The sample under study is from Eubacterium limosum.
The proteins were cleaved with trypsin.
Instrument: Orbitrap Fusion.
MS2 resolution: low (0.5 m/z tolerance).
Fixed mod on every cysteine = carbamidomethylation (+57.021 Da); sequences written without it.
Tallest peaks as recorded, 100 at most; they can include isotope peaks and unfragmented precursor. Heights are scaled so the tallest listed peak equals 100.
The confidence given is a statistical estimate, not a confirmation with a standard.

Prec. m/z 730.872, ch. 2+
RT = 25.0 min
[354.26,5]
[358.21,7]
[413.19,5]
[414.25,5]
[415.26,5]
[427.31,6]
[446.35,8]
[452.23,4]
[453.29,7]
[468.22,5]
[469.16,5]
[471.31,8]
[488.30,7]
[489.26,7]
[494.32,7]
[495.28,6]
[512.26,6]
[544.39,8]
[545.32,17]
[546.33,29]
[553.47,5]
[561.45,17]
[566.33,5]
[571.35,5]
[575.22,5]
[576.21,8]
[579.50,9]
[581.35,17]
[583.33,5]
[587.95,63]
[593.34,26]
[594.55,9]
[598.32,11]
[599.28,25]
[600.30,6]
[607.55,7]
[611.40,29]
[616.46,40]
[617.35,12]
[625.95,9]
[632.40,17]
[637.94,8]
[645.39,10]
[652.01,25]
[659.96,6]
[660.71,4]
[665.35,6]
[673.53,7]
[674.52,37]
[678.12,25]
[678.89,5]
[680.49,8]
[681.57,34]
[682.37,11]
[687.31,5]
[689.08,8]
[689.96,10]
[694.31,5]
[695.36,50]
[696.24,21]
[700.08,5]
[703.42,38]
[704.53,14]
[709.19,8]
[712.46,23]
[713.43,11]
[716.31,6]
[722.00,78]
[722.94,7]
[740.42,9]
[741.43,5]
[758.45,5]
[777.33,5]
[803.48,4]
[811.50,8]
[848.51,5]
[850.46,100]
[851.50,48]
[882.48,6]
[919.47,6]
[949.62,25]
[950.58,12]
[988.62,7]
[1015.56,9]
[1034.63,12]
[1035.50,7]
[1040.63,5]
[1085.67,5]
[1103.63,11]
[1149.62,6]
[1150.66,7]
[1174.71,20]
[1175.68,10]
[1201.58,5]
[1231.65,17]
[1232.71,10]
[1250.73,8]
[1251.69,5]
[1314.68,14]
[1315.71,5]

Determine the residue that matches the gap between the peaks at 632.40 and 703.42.
Between the peaks lies a gap of 71.02, matching alanine (A), for which the residue mass is 71.04.

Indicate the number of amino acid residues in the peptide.
15 residues in total.

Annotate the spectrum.
446.35: y4+
561.45: y5+ +D
632.40: y6+ +A
703.42: y7+ +A
850.46: y8+ +F
949.62: y9+ +V
1174.71: y11+ +PQ
587.95: y11++
1231.65: y12+ +G
616.46: y12++
652.01: y13++ +A
512.26: b6+
611.40: b7+ +V
758.45: b8+ +F
1015.56: b11+ +AAD
1314.68: b14+ +EAV
544.39: y5-NH3+
494.32: b6-H2O+
593.34: b7-H2O+
740.42: b8-H2O+
811.50: b9-H2O+
882.48: b10-H2O+
722.00: parent-H2O++
704.53: y7+ M+1
851.50: y8+ M+1
950.58: y9+ M+1
1175.68: y11+ M+1
1232.71: y12+ M+1
1315.71: b14+ M+1

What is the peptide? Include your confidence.
TGAGPQVFAADEAVK
Assignment confidence: 99%
Could also be: n/a

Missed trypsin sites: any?
Zero.

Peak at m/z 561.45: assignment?
m/z 561.45, ion y5+, the last 5 residues (DEAVK), charge 1+.

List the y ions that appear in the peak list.
y4, y5, y6, y7, y8, y9, y11, y12 and y13.